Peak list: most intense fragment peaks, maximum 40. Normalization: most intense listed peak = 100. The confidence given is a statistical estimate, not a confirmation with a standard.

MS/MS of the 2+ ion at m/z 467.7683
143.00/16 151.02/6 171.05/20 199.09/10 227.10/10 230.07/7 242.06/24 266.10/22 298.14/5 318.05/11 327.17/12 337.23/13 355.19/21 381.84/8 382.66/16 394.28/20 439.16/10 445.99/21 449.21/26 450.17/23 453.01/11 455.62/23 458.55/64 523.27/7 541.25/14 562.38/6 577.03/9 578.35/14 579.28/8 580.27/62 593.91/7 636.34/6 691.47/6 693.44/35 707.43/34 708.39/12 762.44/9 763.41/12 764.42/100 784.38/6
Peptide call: GIALWGGEK[Label:2H(4)]
Probability: 0.99
PTMs: a SILAC label on K9
Chemical formula: C43H63[2H]4N11O12
Precursor mass error: -0.1 ppm
Intensity explained: 61%
Cleavages seen: 6 of 8
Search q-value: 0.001
From protein: Eukaryotic translation initiation factor 3 subunit B (EIF3B, P55884)
Protein positions: 356-364
Organism: Homo sapiens
Precursor neutral mass: 933.522 Da
Labelled peaks: y1 (151.02); y4 (394.28); y5 (580.27); y6 (693.44); y7 (764.42); y7(2+) (382.66); y8(2+) (439.16); b2 (171.05); b3 (242.06); b4 (355.19); b5 (541.25); b8 (784.38); y5-H2O (562.38); b5-H2O (523.27); a2 (143.00); a4 (327.17); y3 or b4-H2O (337.23); precursor-H2O(2+) (458.55)

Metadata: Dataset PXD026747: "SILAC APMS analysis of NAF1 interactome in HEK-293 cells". organism=Homo sapiens. Conditions of this sample: strain: Flp-In T-REx 293; material: cells; time: 3 h induction. Proteolysis was carried out with trypsin. Mass spectrometer: LTQ Orbitrap Elite. Fragments were measured at unit resolution, so match them within 0.5 m/z.